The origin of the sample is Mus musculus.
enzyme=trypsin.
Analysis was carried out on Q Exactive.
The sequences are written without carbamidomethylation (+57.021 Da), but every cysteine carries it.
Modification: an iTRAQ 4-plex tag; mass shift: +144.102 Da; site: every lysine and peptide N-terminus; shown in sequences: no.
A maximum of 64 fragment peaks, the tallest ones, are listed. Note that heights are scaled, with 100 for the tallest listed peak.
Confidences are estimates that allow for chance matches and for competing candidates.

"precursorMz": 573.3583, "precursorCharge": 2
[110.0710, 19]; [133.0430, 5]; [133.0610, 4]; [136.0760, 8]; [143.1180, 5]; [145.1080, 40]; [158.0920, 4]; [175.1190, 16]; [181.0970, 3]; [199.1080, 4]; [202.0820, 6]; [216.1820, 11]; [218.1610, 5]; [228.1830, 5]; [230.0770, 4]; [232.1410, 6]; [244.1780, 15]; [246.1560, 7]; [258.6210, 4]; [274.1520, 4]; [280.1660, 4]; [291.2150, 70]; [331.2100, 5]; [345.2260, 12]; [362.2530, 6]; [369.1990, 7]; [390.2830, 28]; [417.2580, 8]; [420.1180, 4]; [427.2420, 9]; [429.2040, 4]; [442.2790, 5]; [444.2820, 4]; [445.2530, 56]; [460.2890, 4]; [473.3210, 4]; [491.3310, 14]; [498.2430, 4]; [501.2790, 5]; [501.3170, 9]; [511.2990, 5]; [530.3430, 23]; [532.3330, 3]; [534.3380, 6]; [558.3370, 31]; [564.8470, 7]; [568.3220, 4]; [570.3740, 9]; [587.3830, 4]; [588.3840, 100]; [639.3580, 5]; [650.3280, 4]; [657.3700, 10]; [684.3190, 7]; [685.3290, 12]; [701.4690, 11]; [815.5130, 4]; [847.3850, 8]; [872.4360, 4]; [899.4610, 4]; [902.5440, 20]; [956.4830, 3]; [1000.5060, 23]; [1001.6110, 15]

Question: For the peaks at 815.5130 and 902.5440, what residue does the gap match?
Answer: The gap is 87.0310, which matches serine (S), residue mass 87.0320.

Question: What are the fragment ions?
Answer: 145.1080 -> intact tag, 181.0970 -> internal PT-18, 199.1080 -> internal PT, 202.0820 -> internal SN, 216.1820 -> a1, 244.1780 -> b1, 291.2150 -> y1, 331.2100 -> b2, 390.2830 -> y2, 417.2580 -> a3, 427.2420 -> b3-18, 445.2530 -> b3, 473.3210 -> y3-18, 491.3310 -> y3, 530.3430 -> a4, 558.3370 -> b4, 564.8470 -> p-17(2+), 570.3740 -> y4-18, 588.3840 -> y4, 701.4690 -> y5, 815.5130 -> y6, 902.5440 -> y7

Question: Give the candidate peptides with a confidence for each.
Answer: VSNLPTVK (confidence 0.99)

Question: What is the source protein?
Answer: Glutathione S-transferase A3 (Gsta3, P30115), residues 188 to 195.

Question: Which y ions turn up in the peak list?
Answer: y1, y2, y3, y4, y5, y6 and y7.